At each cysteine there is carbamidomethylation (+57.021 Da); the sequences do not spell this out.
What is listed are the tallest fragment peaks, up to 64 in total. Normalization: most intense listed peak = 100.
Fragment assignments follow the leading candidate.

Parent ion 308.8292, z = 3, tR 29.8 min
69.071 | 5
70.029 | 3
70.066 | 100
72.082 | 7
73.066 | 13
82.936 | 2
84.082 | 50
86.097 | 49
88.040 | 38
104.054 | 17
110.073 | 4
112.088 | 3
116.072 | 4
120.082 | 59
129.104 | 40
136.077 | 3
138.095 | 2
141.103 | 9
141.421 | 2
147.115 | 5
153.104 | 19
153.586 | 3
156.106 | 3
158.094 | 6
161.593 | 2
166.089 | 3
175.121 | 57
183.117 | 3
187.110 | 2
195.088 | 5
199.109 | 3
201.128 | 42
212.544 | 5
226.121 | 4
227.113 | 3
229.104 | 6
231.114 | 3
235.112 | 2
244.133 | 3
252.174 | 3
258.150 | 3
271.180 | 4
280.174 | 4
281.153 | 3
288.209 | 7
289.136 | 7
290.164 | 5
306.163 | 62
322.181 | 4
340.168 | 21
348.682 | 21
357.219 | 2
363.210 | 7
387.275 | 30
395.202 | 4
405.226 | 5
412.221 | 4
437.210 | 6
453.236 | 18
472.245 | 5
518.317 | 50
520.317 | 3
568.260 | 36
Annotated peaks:
175.12 y1
306.16 y2
153.59 y2 2+
453.24 y3
568.26 y4
348.68 y5 2+
405.23 y6 2+
357.22 b3
472.25 b4
158.09 y1-NH3
289.14 y2-NH3
340.17 y5-NH3 2+
88.04 a1
201.13 a2
244.13 KD internal
84.08 imm K-NH3
86.10 imm L/I
104.05 imm M
112.09 imm R-NH3
120.08 imm F
Suggested sequence: DLKDFMR
Certainty: confident
Runners-up: none
Modifications: none
Molecular formula: C40H65N11O12S
Calculated mass: 923.4535 Da
Matched intensity: 56%
Bond coverage: 6 of 6
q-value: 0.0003
Termini: one end was not made by the enzyme

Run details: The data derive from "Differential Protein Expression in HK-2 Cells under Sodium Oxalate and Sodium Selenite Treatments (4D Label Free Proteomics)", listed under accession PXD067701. Organism(s): Homo sapiens. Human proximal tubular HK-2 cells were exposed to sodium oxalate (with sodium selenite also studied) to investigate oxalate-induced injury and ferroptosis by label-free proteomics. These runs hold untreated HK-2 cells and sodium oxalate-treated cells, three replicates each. Conditions of this sample: strain: HK-2; material: cells. The proteins had been digested by trypsin. Run on Q Exactive, fragmented with HCD.